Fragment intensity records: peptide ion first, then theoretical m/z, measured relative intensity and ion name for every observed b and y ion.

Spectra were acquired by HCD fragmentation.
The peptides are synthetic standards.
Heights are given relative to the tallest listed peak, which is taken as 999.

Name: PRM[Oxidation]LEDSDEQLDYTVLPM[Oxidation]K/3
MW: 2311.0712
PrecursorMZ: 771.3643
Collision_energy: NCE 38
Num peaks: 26
147.113 80 y1
254.161 70 b2
294.148 200 y2
322.165 20 b5^2
379.679 110 b6^2
391.201 999 y3
401.197 40 b3
423.195 30 b7^2
480.708 190 b8^2
504.285 170 y4
514.281 70 b4
545.229 90 b9^2
603.353 30 y5
609.259 70 b10^2
643.323 140 b5
704.401 70 y6
723.314 40 b12^2
758.350 160 b6
845.382 70 b7
867.464 60 y7
960.409 240 b8
982.491 30 y8
1089.452 170 b9
1095.575 20 y9
1217.510 100 b10
1445.621 30 b12

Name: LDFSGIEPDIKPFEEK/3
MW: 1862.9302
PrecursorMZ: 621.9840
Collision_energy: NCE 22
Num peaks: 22
229.118 440 b2
276.155 30 y2
376.187 120 b3
445.753 80 y7^2
463.219 80 b4
520.240 30 b5
551.793 110 y9^2
608.316 20 b11^2
616.314 280 y10^2
633.324 30 b6
649.319 50 y5
672.856 90 y11^2
701.367 659 y12^2
744.883 729 y13^2
762.367 20 b7
777.414 20 y6
818.417 999 y14^2
875.930 350 y15^2
890.498 20 y7
974.447 20 b9
1102.578 50 y9
1231.620 20 y10

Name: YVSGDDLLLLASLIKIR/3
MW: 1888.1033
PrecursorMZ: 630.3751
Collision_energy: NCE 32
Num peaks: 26
175.119 120 y1
263.139 430 b2
288.203 80 y2
350.171 40 b3
365.253 30 y6^2
400.771 40 y7^2
416.298 140 y3
457.313 50 y8^2
513.855 80 y9^2
529.382 150 y4
570.397 90 y10^2
626.939 60 y11^2
642.466 100 y5
684.453 50 y12^2
729.498 410 y6
741.966 50 y13^2
750.330 20 b7
770.477 110 y14^2
800.535 759 y7
813.993 999 y15^2
863.527 80 y16^2
913.619 669 y8
976.499 20 b9
1026.703 559 y9
1139.787 220 y10
1252.871 20 y11

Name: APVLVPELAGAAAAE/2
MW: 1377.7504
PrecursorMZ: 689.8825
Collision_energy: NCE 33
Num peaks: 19
148.060 879 y1
169.097 150 b2
219.098 999 y2
268.166 260 b3
290.135 110 y3
361.172 50 y4
381.250 500 b4
480.318 729 b5
489.230 20 y6
560.267 20 y7
577.371 10 b6
706.413 90 b7
819.497 170 b8
890.535 90 b9
899.447 70 y10
947.556 569 b10
1018.593 350 b11
1089.630 130 b12
1160.667 30 b13

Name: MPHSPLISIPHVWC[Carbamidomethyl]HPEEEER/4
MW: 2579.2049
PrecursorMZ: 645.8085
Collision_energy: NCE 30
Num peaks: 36
175.119 125 y1
227.099 57 b4^2
229.101 23 b2
304.162 170 y2
366.159 91 b3
394.675 454 y6^2
433.204 34 y3
453.191 102 b4
463.204 23 y7^2
503.218 102 y11^3
535.569 488 y12^3
543.219 23 y8^2
562.247 125 y4
636.259 114 y9^2
663.328 57 b6
677.663 23 y16^3
685.793 295 y10^2
691.289 102 y5
710.014 114 y17^3
739.025 57 y18^3
754.323 193 y11^2
776.412 68 b7
788.342 375 y6
802.849 999 y12^2
817.062 23 y20^3
859.391 57 y13^2
863.444 125 b8
902.907 114 y14^2
925.401 102 y7
959.449 136 y15^2
976.528 45 b9
1015.991 23 y16^2
1064.518 68 y17^2
1085.432 102 y8
1271.511 170 y9
1370.579 34 y10

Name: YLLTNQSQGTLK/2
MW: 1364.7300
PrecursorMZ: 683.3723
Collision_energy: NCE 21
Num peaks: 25
147.113 90 y1
260.197 80 y2
277.155 919 b2
361.245 40 y3
390.239 300 b3
418.266 150 y4
438.233 40 y8^2
488.757 50 y9^2
491.286 160 b4
545.299 999 y10^2
546.325 70 y5
601.841 140 y11^2
605.329 60 b5
633.357 260 y6
733.388 70 b6
761.415 160 y7
820.420 20 b7
875.458 390 y8
948.479 30 b8
976.506 719 y9
1005.500 10 b9
1089.590 639 y10
1106.548 20 b10
1202.674 30 y11
1219.632 30 b11